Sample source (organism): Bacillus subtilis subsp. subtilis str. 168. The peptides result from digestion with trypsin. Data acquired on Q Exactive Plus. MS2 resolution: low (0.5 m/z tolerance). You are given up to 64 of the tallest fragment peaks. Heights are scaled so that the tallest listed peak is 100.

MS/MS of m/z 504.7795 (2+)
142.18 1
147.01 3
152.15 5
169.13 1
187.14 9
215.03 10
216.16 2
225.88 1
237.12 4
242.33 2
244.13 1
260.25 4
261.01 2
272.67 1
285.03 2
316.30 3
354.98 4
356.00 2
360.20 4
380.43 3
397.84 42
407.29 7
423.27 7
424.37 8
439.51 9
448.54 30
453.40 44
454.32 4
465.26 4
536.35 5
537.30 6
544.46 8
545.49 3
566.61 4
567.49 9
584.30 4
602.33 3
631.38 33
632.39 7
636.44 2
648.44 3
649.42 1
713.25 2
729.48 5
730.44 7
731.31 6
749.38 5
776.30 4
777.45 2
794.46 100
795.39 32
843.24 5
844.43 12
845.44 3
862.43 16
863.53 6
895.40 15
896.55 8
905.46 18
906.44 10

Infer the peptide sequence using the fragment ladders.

Since the precursor at m/z 504.7795 has charge 2+, its neutral mass is 1007.544 Da.

y ladder, read from the C-terminal end, beginning with water plus a proton (19.018):
y1 147.01: +127.99 = K/Q
y2 260.25: +113.24 = L/I
y3 407.29: +147.04 = F
y4 544.46: +137.17 = H
y5 631.38: +86.92 = S
y6 794.46: +163.08 = Y
y7 895.40: +100.94 = T
From the last y ion to the intact peptide (MH+): 113.15 = L/I

b ions read from the N-terminal end; the starting point is a proton (1.007):
b2 215.03: +214.02 = a mass that would fit D + V, or L/I + T
b4 465.26: +250.23 = a mass that would fit H + L/I, or S + Y
b5 602.33: +137.07 = H
b6 749.38: +147.05 = F
b7 862.43: +113.05 = L/I
How far from the last b ion to MH+ minus water? 128.11 = K/Q

Sequence matched: LTYSHFLK (theoretical mass 1007.544 Da). Note that the steps do not separate L from I or K from Q.

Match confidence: secure
Peak labels:
794.46,y6
397.84,y6++
631.38,y5
795.39,y6 isotope
448.54,y7++
862.43,b7
895.40,y7
844.43,b7-H2O
215.03,b2
187.14,a2
439.51,y7-H2O++
896.55,y7 isotope
544.46,y4
407.29,y3
632.39,y5 isotope
863.53,b7 isotope
749.38,b6
260.25,y2
584.30,b5-H2O
465.26,b4
360.20,b3-H2O
147.01,y1
602.33,b5
545.49,y4 isotope
845.44,b7-H2O isotope
316.30,y5++